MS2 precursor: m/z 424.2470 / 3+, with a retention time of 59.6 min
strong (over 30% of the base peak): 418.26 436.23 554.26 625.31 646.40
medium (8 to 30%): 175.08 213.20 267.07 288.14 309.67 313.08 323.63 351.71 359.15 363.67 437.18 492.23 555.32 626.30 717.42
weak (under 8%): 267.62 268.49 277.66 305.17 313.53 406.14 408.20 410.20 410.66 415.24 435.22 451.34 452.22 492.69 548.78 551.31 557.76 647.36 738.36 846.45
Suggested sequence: [TMTpro]-MPLAEHLR
Reliability: 99%
PTMs: a TMTpro tag on the N-terminus | Error: +0.3 ppm | Explained intensity: 70% | Backbone bonds with an ion: 7 of 7 | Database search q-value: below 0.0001 | From protein: Sec-independent protein translocase protein TatC (tatC, A0A291Q4B8) | Precursor neutral mass: 1269.719 Da
Fragment assignments: {"b1+": 436.23, "y5+": 625.31, "y4+": 554.26, "b3+": 646.40, "y5++": 313.08, "y5+ M+1": 626.30, "b6++": 492.23, "y3++": 213.20, "y2+": 288.14, "y4+ M+1": 555.32, "b1+ M+1": 437.18, "b4++": 359.15, "y1+": 175.08, "b3++": 323.63, "b4+": 717.42, "b3+ M+1": 647.36, "b5+": 846.45, "b7++": 548.78, "y4++": 277.66, "y6+": 738.36}

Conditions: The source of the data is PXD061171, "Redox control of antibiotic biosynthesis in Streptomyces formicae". Sample source (organism): Streptomyces formicae. Experimental condition: material: whole-cell biomass; medium: SFM agar; time: 5 days growth. Proteins were digested with trypsin. Data were collected with CID fragmentation on Orbitrap Eclipse. Expect fragment mass errors of up to 0.5 m/z.